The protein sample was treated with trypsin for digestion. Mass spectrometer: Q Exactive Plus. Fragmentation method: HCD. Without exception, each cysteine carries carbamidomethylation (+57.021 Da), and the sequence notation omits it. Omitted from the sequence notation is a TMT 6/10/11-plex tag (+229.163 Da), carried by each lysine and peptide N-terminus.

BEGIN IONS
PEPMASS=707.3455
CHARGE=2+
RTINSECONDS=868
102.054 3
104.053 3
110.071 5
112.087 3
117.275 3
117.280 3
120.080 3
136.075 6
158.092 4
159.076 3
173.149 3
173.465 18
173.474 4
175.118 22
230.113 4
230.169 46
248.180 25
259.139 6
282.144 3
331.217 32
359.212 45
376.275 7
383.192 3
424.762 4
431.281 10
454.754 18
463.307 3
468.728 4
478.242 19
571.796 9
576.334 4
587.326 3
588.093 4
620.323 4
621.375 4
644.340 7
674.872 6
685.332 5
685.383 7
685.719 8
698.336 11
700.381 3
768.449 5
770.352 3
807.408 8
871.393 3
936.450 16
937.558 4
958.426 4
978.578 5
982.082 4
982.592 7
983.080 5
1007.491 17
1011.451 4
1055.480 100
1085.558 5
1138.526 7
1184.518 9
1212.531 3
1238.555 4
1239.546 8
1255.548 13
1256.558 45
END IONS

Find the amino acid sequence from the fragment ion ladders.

Precursor record: m/z 707.3455 | charge 2+ | neutral mass 1412.676 Da.

Reading the y ions from the C-terminus, with water plus a proton (19.018) as the start:
y1 175.118: +156.100 = R
y(n) 478.242: +303.124 = perhaps M(+15.99) + R (order unknown)
y(n) 770.352: +292.110 = perhaps E + Y (order unknown)
y(n) 871.393: +101.041 = T
y(n) 958.426: +87.033 = S
y(n) 1055.480: +97.054 = P
Taking the last y ion from MH+ leaves 358.20 = E with the terminal +229.16

Stepping through the b ions from the N-terminus, beginning from a proton (1.007):
b1 359.212: +358.205 = E with the terminal +229.16
b(n) 644.340: +285.128 = perhaps E + R, or V + W (order unknown)
b(n) 807.408: +163.068 = Y
b(n) 936.450: +129.042 = E
b(n) 1007.491: +71.041 = A
b(n) 1138.526: +131.035 = M
(MH+ - H2O) less the final b ion: 257.15 = perhaps R + T (order unknown)

Given the precursor mass, the b ion at 1138.526 and the y ion at 175.118 break bonds that are 101.05 apart: T

The match is the peptide EPSTYEAMTR. Its calculated mass is 1412.681 Da.

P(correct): 0.99
Assigned peaks: y1 at 175.118 | y4 at 478.242 | y6 at 770.352 | y7 at 871.393 | y8 at 958.426 | y9 at 1055.480 | b1 at 359.212 | b4 at 644.340 | b5 at 807.408 | b6 at 936.450 | b7 at 1007.491 | b8 at 1138.526 | y1-NH3 at 158.092 | y2-NH3 at 259.139 | a1 at 331.217 | prec-H2O^2 at 698.336 | imm E at 102.054 | imm M at 104.053 | imm R-NH3 at 112.087 | imm Y at 136.075 | whole tag at 230.169